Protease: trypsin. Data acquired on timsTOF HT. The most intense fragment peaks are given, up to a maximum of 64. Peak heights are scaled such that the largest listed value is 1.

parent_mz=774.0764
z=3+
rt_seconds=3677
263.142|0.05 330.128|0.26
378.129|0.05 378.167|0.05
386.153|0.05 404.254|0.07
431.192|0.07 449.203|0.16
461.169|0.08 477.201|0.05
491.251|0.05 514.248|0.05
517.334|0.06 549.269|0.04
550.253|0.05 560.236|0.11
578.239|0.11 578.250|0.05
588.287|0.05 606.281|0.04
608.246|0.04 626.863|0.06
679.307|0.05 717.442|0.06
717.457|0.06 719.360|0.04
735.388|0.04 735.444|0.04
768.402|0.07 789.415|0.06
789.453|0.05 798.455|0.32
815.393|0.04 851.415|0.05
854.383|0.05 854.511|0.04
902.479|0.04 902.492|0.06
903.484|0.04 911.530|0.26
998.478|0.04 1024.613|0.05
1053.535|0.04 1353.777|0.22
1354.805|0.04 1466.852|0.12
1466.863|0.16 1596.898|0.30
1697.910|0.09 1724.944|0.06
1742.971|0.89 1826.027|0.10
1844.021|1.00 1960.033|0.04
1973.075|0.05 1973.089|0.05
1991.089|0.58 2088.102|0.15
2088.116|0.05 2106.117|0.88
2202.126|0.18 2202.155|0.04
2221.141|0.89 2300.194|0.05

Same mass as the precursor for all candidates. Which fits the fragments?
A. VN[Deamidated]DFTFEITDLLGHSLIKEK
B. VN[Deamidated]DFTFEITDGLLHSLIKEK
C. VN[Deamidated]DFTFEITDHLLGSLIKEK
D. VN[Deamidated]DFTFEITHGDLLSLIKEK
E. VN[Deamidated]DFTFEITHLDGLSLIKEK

Final answer: A, VN[Deamidated]DFTFEITDLLGHSLIKEK. Per candidate, the matched b and y ions number 18 for A, 16 for B, 15 for C, 15 for D and 15 for E.

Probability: 0.95
Assigned peaks:
330.128: b3
378.129: N[Deamidated]DF internal
378.167: TFE internal
404.254: y3
449.203: a4
477.201: b4
491.251: TFEI internal
517.334: y4
550.253: a5
560.236: b5-H2O
578.250: b5
626.863: y11^2+
717.457: y6
768.402: prec-NH3^3+
789.453: y14-H2O^2+
798.455: y14^2+
854.511: y7
911.530: y8
1024.613: y9
1353.777: y12
1466.863: y13
1724.944: y15-H2O
1742.971: y15
1826.027: y16-H2O
1844.021: y16
1973.075: y17-H2O
1991.089: y17
2088.102: y18-H2O
2106.117: y18
2221.141: y19